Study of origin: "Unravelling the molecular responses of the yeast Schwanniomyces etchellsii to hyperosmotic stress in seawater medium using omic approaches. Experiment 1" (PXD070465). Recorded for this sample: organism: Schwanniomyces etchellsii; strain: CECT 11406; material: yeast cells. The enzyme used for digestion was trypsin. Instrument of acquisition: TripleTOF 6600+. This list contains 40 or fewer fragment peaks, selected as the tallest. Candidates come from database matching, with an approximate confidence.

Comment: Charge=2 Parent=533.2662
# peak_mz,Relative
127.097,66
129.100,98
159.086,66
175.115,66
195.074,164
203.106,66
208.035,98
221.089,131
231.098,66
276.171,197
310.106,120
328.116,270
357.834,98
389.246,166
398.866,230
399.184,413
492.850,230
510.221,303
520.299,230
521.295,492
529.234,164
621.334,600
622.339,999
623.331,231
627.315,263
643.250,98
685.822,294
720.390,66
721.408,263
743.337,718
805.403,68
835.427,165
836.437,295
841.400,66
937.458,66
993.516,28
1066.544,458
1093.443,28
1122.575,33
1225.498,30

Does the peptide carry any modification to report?
None.

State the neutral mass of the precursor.
It is 1064.518 Da, since (m/z − 1.00728) × 2 gives that value.

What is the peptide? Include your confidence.
ETDVTMLTR
Estimated confidence: 99%

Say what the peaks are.
* 203.106 = a(2)
* 231.098 = b(2)
* 276.171 = y(2)
* 328.116 = b(3)-H2O
* 389.246 = y(3)
* 520.299 = y(4)
* 621.334 = y(5)
* 835.427 = y(7)

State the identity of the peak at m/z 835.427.
The identity of the m/z 835.427 peak is y(7): the last 7 residues (DVTMLTR), charge 1+.

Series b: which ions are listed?
b2.

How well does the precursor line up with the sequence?
Computed m/z 533.2659, giving +0.6 ppm error.

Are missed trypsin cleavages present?
Zero missed sites.